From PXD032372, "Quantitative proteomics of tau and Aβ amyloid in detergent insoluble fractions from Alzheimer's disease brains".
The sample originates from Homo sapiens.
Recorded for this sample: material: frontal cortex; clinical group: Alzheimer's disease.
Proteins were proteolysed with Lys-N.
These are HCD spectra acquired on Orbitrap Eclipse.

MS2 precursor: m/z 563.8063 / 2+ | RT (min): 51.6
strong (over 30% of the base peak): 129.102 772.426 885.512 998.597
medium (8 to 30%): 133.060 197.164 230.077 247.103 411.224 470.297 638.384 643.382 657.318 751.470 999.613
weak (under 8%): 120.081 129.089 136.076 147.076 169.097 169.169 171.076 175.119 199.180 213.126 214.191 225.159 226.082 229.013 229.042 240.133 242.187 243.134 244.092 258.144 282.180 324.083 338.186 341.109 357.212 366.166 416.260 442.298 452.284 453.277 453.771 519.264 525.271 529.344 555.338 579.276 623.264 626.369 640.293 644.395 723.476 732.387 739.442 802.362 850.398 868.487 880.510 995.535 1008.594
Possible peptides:
#1 KEVLPALENN (99%)
Formula: C49H83N13O17; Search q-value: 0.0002; Species: Homo sapiens; Neutral mass: 1125.598 Da; Residues whose order the peaks leave open: K1-E2, P5-A6
Labelled peaks:
133.060	y1
247.103	y2
657.318	y6
258.144	b2
357.212	b3
470.297	b4
638.384	b6
751.470	b7
880.510	b8
230.077	y2-NH3
640.293	y6-NH3
240.133	b2-H2O
452.284	b4-H2O
442.298	a4
723.476	a7
Probably mixed in: KILENLRLQ (2+, m/z 563.85): y1 147.076, b2 242.187, y3 416.260, y4 529.344, y5 643.382, y6 772.426, y7 885.512, y8 998.597